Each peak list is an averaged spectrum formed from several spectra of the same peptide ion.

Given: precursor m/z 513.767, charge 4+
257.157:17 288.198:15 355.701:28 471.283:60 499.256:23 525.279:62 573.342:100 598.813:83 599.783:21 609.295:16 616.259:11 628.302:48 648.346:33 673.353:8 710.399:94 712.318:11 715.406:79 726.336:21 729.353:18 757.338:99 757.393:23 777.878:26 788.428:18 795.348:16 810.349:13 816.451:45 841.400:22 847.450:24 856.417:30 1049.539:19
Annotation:
y4 573.342
y5 +H 710.399
y5++ 355.701
y6 +H 847.450
y8 +TT 1049.539
y8++ 525.279
y9++ +F 598.813
y10++ +V 648.346
b4 499.256
b5 +E 628.302
b6 +E 757.338
b7 +V 856.417
y2-NH3 257.157
a6 729.353
Call: LTHFEEVFTTHHWLVR (secure)
Formula: C97H138N26O24; Share of listed intensity explained: 63%

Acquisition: Biological source: Zea mays. The peptide ions were fragmented by CID.